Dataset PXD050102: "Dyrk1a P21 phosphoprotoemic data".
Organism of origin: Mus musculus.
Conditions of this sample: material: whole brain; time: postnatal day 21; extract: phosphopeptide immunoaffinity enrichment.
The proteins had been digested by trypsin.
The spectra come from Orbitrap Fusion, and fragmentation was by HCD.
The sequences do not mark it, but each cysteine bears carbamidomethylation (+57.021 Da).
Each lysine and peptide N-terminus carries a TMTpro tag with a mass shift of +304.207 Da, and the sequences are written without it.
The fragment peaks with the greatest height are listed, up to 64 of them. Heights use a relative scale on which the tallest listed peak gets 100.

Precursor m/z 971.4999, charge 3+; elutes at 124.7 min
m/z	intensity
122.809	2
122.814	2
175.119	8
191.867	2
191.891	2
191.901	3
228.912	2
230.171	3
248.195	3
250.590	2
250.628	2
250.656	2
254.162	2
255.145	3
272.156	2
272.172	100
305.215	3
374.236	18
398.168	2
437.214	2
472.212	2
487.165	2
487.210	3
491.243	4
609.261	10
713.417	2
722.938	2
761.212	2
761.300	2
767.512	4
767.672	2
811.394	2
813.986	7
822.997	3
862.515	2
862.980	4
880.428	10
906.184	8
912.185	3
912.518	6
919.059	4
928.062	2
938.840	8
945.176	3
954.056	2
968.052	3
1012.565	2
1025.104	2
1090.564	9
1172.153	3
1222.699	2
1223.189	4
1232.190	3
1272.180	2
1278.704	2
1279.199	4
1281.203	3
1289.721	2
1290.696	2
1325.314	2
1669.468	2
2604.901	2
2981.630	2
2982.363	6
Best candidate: S(ph)PLELGEKLS(ph)PLPGGPGAGDPR
Probability correct: 0.90
Other possibilities: none found
Mods: phosphorylation on S1 and phosphorylation on S10
Chemical formula: C110[13C]14H206N28[15N]4O43P2
Precursor mass error: +1.2 ppm
Cleavages seen: 6 of 21
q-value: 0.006
Protein's organism: Mus musculus
Order not shown by the fragments: P2-E4, L5-S10, P11-L12, P13-D20
Labelled peaks: y2+ 272.172, y10+ 880.428, y12+ 1090.564, prec-H3PO4+++ 938.840, y1+ 175.119, b10-H3PO4++ 862.980, cleaved tag 305.215, y21-H3PO4++ 1172.153, y2-NH3+ 255.145, b12-H3PO4++ 968.052, y2-H2O+ 254.162, b20-H3PO4++ 1272.180, b4+ 811.394, b7-H3PO4+ 1012.565, internal PGAGD 398.168, b4-H3PO4+ 713.417, b8-H3PO4++ 722.938, internal PGGPGA 437.214, b1+ 472.212